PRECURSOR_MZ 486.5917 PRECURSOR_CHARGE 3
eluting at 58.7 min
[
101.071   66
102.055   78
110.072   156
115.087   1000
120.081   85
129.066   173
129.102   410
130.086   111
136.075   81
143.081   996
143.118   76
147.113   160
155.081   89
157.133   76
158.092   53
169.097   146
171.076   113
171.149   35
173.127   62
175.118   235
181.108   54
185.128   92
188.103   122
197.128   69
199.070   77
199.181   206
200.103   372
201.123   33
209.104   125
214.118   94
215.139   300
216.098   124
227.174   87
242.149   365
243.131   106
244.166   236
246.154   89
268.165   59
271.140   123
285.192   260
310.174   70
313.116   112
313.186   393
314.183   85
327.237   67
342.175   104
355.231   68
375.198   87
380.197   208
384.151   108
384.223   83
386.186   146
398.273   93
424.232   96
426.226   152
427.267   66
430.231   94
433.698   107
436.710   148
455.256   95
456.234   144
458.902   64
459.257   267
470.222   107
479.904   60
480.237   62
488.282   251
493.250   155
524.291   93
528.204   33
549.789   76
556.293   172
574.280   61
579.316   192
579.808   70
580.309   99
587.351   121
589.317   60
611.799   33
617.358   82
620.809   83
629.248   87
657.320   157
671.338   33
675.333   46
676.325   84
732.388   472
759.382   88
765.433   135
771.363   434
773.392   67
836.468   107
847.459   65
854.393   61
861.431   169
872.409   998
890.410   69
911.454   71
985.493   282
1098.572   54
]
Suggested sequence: AAAGALITNTN[Deamidated]SQPK [0.98]
Theoretical neutral mass: 1456.7522 Da; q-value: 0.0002; Stretches of unproven order: T8-N9, S12-Q13
Assignments: y1 at 147.113 | y2 at 244.166 | y4 at 459.257 | y5 at 574.280 | y6 at 675.333 | y8 at 890.410 | b2 at 143.081 | b3 at 214.118 | b4 at 271.140 | b5 at 342.175 | b6 at 455.256 | y1-H2O at 129.102 | y1-NH3 at 130.086 | y6-H2O at 657.320 | y7-H2O at 771.363 | y7-H2O(2+) at 386.186 | y8-H2O at 872.409 | y8-H2O(2+) at 436.710 | y9-H2O at 985.493 | y9-H2O(2+) at 493.250 | y10-H2O at 1098.572 | y10-H2O(2+) at 549.789 | b9-H2O at 765.433 | a2 at 115.087 | a5 at 314.183 | a6 at 427.267 | int. AAG at 200.103 | int. GAL at 242.149 | int. AGAL at 313.186 | int. GALI at 355.231 | int. ITNT at 430.231 | imm Q at 101.071

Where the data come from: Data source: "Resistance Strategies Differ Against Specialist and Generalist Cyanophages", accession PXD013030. Sample conditions: organism: Synechococcus; treatment: uninfected. The protein sample was treated with trypsin for digestion. Mass spectrometer: Q Exactive. Fragmentation method: HCD.